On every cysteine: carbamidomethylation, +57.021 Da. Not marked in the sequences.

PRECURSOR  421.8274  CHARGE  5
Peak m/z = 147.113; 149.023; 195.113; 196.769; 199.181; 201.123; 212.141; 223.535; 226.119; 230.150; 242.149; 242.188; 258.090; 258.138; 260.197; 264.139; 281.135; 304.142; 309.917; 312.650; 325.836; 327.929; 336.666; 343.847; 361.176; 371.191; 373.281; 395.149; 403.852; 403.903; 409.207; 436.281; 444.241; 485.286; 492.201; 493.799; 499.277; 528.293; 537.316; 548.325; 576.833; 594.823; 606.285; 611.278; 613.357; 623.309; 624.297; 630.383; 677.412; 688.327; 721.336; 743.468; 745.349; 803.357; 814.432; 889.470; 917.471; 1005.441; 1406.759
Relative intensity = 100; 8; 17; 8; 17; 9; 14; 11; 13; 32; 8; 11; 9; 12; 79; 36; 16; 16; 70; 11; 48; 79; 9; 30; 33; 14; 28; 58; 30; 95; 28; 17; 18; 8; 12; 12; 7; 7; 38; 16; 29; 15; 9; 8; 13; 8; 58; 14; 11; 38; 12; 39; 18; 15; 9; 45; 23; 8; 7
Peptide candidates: {"TKPCHPPVDSDKLQELIK": "99%"}
PTMs: only the fixed ones
Elemental formula: C92H153N25O29S
Theoretical neutral mass: 2104.0987 Da
Precursor mass error: +0.9 ppm
Explained intensity: 53%
Backbone bonds with an ion: 12 of 17
Peptide ends: one end was not made by the enzyme
Stretches of unproven order: T1-K2, P3-H5, P7-V8, Q14-E15
Annotated peaks: 147.113: y1 | 260.197: y2 | 373.281: y3 | 630.383: y5 | 743.468: y6 | 436.281: y7^2 | 493.799: y8^2 | 537.316: y9^2 | 594.823: y10^2 | 230.150: b2 | 624.297: b5 | 312.650: b5^2 | 721.336: b6 | 361.176: b6^2 | 917.471: b8 | 242.188: y2-H2O | 613.357: y5-NH3 | 485.286: y8-NH3^2 | 212.141: b2-H2O | 606.285: b5-H2O | 304.142: b5-NH3^2 | 889.470: a8 | 371.191: int LQE | 395.149: int PCH | 409.207: int PPVD | 492.201: int PCHP | 688.327: int PCHPPV

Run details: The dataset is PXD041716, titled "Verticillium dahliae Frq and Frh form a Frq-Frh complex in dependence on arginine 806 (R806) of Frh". Sample organism: Verticillium dahliae JR2. Mycelia grown 2 days in simulated xylem medium in light; GFP-trap pull-down; chloroform-methanol extraction; trypsin digestion with RapiGest; StageTip cleanup; LC-MS/MS on Q Exactive HF (HCD); MaxQuant/Perseus label-free analysis. The sample: strain: JR2; material: mycelium; medium: simulated xylem medium; time: 2 days; extract: GFP pull-down eluate. The digest was prepared with trypsin. The data come from Q Exactive HF. Fragment peaks have been charge-reduced to 1+ wherever their charge could be determined.